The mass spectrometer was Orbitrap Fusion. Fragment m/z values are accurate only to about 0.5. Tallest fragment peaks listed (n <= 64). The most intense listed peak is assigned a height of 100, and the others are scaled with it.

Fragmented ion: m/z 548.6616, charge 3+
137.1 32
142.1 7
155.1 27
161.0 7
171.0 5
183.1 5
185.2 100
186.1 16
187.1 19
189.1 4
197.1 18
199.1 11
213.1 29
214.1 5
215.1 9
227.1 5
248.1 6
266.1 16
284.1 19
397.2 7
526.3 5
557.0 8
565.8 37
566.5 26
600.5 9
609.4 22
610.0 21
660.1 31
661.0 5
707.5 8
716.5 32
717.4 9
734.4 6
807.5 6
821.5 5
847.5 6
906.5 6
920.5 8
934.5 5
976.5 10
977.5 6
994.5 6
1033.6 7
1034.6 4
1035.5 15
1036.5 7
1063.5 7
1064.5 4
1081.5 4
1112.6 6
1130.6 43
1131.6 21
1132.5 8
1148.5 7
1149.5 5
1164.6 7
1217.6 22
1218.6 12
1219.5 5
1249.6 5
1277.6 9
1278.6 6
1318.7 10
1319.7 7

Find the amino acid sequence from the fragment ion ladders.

The precursor ion at m/z 548.6616 carries charge 3+, so its neutral mass is 1642.963 Da.

The y series goes from the C-terminus, and its starting value is water plus a proton (19.018):
y(n) 155.1: +136.1 = a gap (residues unknown)
y(n) 284.1: +129.0 = E
y(n) 397.2: +113.1 = L/I
y(n) 526.3: +129.1 = E
y(n) 807.5: +281.2 = a gap (residues unknown)
y(n) 920.5: +113.0 = L/I
y(n) 1033.6: +113.1 = L/I
y(n) 1130.6: +97.0 = P
y(n) 1217.6: +87.0 = S
y(n) 1318.7: +101.1 = T
From: last y ion; to: whole peptide (MH+); difference: 325.3 = a gap (residues unknown)

Combined: {325.3}TSPLL{281.2}ELE{136.1}. These steps give only the mass of each gap. Read L as L or I.

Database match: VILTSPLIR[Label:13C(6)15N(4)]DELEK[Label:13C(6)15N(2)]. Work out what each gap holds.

325.3: VIL, 325.237 by calculation
281.2: R[Label:13C(6)15N(4)]D, 281.136 by calculation
136.1: K[Label:13C(6)15N(2)], 136.109 by calculation
Whole peptide: calculated 1642.962 Da, measured 1642.963.

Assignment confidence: almost certain
Labelled peaks: y(1) at 155.1, y(2) at 284.1, y(3) at 397.2, y(3)²⁺ at 199.1, y(4) at 526.3, y(6) at 807.5, y(7) at 920.5, y(8) at 1033.6, y(9) at 1130.6, y(9)²⁺ at 565.8, y(10) at 1217.6, y(10)²⁺ at 609.4, y(11) at 1318.7, y(11)²⁺ at 660.1, y(12)²⁺ at 716.5, b(2) at 213.1, y(1)-H2O at 137.1, y(2)-H2O at 266.1, y(9)-H2O at 1112.6, y(9)-H2O²⁺ at 557.0, y(10)-H2O²⁺ at 600.5, y(12)-H2O²⁺ at 707.5, a(2) at 185.2, y(8) M+1 at 1034.6, y(9) M+1 at 1131.6, y(10) M+1 at 1218.6, y(11) M+1 at 1319.7